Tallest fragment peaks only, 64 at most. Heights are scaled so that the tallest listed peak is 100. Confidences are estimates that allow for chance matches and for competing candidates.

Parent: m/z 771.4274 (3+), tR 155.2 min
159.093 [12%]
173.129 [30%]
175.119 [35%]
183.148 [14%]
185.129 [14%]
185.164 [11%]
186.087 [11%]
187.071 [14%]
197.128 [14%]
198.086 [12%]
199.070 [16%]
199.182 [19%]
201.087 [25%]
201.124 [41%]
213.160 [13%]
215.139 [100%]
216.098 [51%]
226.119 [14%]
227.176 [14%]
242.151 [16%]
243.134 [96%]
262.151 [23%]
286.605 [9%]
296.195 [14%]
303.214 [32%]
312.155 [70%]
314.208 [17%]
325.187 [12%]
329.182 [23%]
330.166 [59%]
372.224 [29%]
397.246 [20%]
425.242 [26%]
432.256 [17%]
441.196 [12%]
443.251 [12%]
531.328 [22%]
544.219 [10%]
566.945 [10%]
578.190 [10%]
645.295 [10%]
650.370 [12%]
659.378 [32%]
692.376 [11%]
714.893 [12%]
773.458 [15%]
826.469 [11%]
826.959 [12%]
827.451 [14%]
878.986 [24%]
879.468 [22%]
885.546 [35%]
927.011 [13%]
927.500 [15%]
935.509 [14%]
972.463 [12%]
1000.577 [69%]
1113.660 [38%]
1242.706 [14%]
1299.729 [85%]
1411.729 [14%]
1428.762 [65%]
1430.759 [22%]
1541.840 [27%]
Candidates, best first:
1. LESLLSQLEGEIDILQVEKR (confidence 99%)
Precursor error: -1.3 ppm; Intensity explained: 75%; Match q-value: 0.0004; Protein: Lon protease (lon, Q1LM64); Protein positions: 196-215; Measured neutral mass: 2311.260 Da
Peak annotations:
* 173.129 = internal SL-CO
* 175.119 = y1
* 187.071 = internal EG
* 198.086 = internal SQ-H2O
* 199.182 = internal LL-CO
* 201.124 = internal SL
* 215.139 = a2
* 216.098 = internal SQ
* 227.176 = internal LL
* 242.151 = internal QL
* 243.134 = b2
* 296.195 = internal SLL-H2O
* 303.214 = y2
* 312.155 = b3-H2O
* 314.208 = internal SLL
* 329.182 = internal LSQ
* 330.166 = b3
* 425.242 = b4-H2O
* 432.256 = y3
* 443.251 = b4
* 531.328 = y4
* 650.370 = y11²⁺
* 659.378 = y5
* 714.893 = y12²⁺
* 826.469 = y14-H2O²⁺
* 826.959 = y14-NH3²⁺
* 878.986 = y15²⁺
* 885.546 = y7
* 927.011 = y16-NH3²⁺
* 935.509 = y16²⁺
* 1000.577 = y8
* 1113.660 = y9
* 1242.706 = y10
* 1299.729 = y11
* 1411.729 = y12-NH3
* 1428.762 = y12
* 1541.840 = y13

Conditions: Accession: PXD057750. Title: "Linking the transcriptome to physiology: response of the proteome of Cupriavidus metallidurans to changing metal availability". The sample was sourced from Cupriavidus metallidurans CH34. Conditions of this sample: medium: Tris-buffered mineral salt medium with sodium gluconate. Digest: trypsin. The measurements used Orbitrap Exploris 480 as the mass spectrometer and HCD for fragmentation.